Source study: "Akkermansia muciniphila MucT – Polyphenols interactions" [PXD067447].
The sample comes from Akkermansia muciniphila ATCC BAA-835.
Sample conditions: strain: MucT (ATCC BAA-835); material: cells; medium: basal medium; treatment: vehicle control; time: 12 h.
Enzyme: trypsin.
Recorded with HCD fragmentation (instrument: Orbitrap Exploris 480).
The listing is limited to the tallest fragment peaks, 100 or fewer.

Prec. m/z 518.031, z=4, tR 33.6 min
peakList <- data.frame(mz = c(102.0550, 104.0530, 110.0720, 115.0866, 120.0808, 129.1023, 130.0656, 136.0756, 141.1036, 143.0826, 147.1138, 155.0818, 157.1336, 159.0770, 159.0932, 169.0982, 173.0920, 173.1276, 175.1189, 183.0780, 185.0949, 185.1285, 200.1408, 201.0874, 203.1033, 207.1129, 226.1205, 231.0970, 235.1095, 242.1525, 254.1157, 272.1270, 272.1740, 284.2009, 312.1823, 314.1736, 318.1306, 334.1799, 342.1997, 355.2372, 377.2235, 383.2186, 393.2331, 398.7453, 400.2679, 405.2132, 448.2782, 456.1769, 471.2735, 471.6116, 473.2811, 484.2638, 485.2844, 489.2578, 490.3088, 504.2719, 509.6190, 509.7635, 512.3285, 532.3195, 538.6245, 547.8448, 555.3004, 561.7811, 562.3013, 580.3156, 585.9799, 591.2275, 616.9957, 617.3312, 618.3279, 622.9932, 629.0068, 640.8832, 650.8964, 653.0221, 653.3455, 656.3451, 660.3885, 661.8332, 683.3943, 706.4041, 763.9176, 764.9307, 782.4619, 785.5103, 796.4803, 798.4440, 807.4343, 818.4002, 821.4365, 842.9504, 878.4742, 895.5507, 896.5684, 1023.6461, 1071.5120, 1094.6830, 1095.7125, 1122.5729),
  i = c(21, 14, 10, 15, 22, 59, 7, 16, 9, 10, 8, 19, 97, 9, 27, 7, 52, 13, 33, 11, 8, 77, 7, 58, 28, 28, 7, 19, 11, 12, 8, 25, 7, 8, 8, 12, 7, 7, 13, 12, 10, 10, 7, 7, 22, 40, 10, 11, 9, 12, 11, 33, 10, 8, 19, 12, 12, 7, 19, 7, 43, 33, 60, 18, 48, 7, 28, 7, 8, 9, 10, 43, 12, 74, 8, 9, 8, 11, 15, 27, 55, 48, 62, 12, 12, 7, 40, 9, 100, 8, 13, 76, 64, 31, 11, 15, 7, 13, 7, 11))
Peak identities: 102.0550 [E immonium], 104.0530 [M immonium], 110.0720 [H immonium], 115.0866 [internal AA-CO], 143.0826 [internal AA], 155.0818 [internal AT-H2O], 157.1336 [a2], 159.0770 [internal AS], 159.0932 [W immonium], 173.0920 [internal AT], 175.1189 [y1], 183.0780 [internal AE-H2O], 185.1285 [b2], 200.1408 [internal AK], 201.0874 [internal AE], 254.1157 [internal AEA-H2O], 272.1270 [internal AEA], 312.1823 [y2], 314.1736 [b3], 318.1306 [internal MW], 342.1997 [y6++], 383.2186 [y3], 398.7453 [y7++], 448.2782 [y8++], 471.2735 [y12+++], 471.6116 [y12+++ 13C], 484.2638 [y4], 485.2844 [internal WAKV], 509.6190 [y13+++], 512.3285 [y9++], 538.6245 [y14+++], 547.8448 [y10++], 555.3004 [y5], 562.3013 [y15+++], 585.9799 [y16+++], 629.0068 [y17+++], 640.8832 [y11++], 683.3943 [y6], 706.4041 [y12++], 763.9176 [y13++], 796.4803 [y7], 807.4343 [y14++], 842.9504 [y15++], 878.4742 [y16++], 895.5507 [y8], 1023.6461 [y9], 1094.6830 [y10]
Proposed peptide: LAEAASDMWAKVIKATAHR
Confidence: 0.99
PTMs: none
Chemical formula: C91H149N27O26S
Calculated monoisotopic mass: 2068.0888 Da
Explained intensity: 67%
Cleavages seen: 17 of 18
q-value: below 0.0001
Taxon: Akkermansia muciniphila
Neutral mass: 2068.095 Da